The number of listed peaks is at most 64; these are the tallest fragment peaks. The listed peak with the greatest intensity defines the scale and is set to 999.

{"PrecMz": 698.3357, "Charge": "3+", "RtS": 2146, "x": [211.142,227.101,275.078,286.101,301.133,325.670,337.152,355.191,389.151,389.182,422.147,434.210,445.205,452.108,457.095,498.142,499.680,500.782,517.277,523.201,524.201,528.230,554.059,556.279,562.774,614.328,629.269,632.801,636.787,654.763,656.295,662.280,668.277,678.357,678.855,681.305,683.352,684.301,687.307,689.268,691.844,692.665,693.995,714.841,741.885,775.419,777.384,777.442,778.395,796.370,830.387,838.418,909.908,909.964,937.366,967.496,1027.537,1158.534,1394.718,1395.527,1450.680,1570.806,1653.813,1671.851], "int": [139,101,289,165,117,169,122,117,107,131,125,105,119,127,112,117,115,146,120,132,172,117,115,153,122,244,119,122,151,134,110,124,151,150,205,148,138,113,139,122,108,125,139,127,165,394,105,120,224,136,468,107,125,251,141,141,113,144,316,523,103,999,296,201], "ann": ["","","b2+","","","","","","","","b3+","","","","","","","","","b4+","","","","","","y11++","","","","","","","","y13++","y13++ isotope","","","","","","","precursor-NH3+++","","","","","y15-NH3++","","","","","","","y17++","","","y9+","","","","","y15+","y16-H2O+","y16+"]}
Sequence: C(+57.02)NFTNTGASIHNFLSANPK
P(correct): 90%
Calculated mass: 2091.9796 Da
Error: +2.7 ppm
Cleavages seen: 6 of 18
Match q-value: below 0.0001
From protein: NAD(FAD)-utilizing dehydrogenase (CCNA_01545, A0A0H3C7P9)
Position in protein: 50-68
Taxon: Caulobacter vibrioides

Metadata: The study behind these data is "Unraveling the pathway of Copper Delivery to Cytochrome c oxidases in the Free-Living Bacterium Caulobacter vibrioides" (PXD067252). The biological source of the sample is Caulobacter vibrioides NA1000. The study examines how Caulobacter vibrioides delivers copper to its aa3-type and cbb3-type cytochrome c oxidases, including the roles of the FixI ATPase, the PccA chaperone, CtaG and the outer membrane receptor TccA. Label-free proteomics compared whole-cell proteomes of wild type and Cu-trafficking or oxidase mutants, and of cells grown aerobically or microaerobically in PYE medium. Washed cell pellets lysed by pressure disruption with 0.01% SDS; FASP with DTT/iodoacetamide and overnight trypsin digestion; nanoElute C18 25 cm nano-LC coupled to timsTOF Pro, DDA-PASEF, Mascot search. The protease used was trypsin. Data were collected on timsTOF Pro.